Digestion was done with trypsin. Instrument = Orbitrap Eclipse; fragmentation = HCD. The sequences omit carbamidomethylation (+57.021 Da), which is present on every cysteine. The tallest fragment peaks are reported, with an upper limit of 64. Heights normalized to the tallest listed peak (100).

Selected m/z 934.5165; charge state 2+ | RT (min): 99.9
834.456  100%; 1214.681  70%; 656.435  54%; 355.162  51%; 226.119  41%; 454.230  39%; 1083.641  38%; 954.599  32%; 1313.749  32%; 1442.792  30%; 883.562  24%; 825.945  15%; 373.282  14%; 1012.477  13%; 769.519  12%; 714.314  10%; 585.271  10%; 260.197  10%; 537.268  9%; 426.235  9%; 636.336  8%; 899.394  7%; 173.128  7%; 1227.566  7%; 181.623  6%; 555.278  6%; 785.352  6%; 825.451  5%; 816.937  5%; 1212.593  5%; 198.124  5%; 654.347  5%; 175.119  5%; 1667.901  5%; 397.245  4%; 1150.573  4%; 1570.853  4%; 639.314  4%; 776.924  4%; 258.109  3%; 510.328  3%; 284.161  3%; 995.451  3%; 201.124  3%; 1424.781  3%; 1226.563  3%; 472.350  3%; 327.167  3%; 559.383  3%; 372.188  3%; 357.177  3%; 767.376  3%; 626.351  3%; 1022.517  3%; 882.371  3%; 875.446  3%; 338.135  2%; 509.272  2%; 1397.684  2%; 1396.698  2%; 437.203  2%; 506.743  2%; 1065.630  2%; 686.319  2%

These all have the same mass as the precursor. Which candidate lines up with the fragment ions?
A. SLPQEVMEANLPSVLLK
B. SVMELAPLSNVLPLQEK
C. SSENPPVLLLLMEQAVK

A, i.e. SLPQEVMEANLPSVLLK. In terms of matched b and y ions, the counts are 20 for A, 0 for B and 0 for C.

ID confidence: near certain, 99%
Fragment ions:
a2	173.128
int. PQ-CO	198.124
b2	201.124
int. PQ	226.119
int. QE	258.109
y2	260.197
int. PSV	284.161
int. PQE	355.162
int. QEV	357.177
y3	373.282
int. LPSV	397.245
b4	426.235
int. PQEV	454.230
y4	472.350
int. PSVLL	510.328
b5-H2O	537.268
b5	555.278
y5	559.383
int. PQEVM	585.271
a6	626.351
b6-H2O	636.336
b6	654.347
y6	656.435
int. PQEVME	714.314
b7-H2O	767.376
y7	769.519
y14-H2O^2	776.924
y15-H2O^2	825.451
y15-NH3^2	825.945
y15^2	834.456
y8	883.562
y9	954.599
y10-H2O	1065.630
y10	1083.641
b11	1212.593
y11	1214.681
y12	1313.749
y13-H2O	1424.781
y13	1442.792
y14	1570.853
y15	1667.901